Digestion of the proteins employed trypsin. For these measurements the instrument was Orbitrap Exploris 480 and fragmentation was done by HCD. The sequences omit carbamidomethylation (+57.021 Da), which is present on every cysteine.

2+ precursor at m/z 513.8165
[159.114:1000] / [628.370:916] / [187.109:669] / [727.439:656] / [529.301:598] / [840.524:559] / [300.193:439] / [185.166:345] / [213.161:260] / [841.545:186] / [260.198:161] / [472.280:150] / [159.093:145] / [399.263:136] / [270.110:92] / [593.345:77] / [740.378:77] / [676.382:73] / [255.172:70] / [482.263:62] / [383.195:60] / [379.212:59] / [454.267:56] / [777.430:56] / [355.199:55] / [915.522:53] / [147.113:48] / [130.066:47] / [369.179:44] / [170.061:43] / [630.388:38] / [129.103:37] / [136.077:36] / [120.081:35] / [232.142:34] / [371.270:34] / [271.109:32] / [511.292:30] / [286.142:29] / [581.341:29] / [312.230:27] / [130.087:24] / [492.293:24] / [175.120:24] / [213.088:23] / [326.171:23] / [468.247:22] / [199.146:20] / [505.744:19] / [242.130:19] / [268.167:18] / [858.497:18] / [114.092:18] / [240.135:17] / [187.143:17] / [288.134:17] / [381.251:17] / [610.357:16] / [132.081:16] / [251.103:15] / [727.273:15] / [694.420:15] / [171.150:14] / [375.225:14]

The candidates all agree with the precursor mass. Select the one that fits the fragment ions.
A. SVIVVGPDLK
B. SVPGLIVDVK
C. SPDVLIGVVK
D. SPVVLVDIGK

Candidate A, SVIVVGPDLK.

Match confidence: 99%
Interpreted peaks:
- 147.113: y1 +K
- 260.198: y2 +L
- 375.225: y3 +D
- 472.280: y4 +P
- 529.301: y5 +G
- 628.370: y6 +V
- 727.439: y7 +V
- 840.524: y8 +I
- 187.109: b2 +SV
- 300.193: b3 +I
- 399.263: b4 +V
- 129.103: y1-H2O
- 130.087: y1-NH3
- 454.267: y4-H2O
- 511.292: y5-H2O
- 610.357: y6-H2O
- 381.251: b4-H2O
- 159.114: a2
- 371.270: a4
- 171.150: internal-VV-CO
- 185.166: internal-VI-CO
- 199.146: internal-VV
- 213.088: internal-PD
- 213.161: internal-VI
- 270.110: internal-GPD
- 312.230: internal-VIV
- 326.171: internal-PDL
- 369.179: internal-VGPD
- 383.195: internal-GPDL